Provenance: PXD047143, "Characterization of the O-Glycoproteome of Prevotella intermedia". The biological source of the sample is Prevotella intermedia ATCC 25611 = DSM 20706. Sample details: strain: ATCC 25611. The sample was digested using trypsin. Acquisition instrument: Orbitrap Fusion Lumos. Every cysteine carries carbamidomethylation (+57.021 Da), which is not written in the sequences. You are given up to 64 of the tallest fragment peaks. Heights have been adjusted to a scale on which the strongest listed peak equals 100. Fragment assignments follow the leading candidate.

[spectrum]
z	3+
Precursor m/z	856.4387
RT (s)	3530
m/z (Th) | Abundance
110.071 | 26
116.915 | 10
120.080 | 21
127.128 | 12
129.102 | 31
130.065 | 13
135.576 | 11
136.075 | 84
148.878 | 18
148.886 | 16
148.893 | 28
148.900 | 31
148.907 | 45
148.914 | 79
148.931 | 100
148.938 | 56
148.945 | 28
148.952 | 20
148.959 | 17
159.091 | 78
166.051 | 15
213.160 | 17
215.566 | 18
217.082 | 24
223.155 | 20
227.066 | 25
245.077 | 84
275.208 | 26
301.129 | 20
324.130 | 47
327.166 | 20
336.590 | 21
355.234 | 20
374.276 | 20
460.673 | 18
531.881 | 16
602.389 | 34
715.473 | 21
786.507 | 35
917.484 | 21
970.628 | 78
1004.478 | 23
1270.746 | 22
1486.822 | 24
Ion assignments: 275.208: y2 +KK; 374.276: y3 +V; 602.389: y5 +VE; 715.473: y6 +L; 786.507: y7 +A; 970.628: y9 +IA; 1270.746: y11 +NW; 1486.822: y13 +DT; 245.077: b2 +ED; 129.102: y1-H2O; 227.066: b2-H2O; 217.082: a2; 213.160: int LV; 301.129: int NW; 327.166: int PTQ; 355.234: int AALV; 120.080: imm(F); 136.075: imm(Y); 159.091: imm(W)
Ranked matches:
1. EDYPTQFSLDTNWIAALVEVKK - very likely, 90%
Modifications: none
Chemical formula: C118H179N27O37
Calculated mass: 2566.2955 Da
Precursor mass error: -0.5 ppm
Share of listed intensity explained: 49%
Backbone bonds with an ion: 9 of 21
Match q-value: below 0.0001
Neutral mass: 2566.294 Da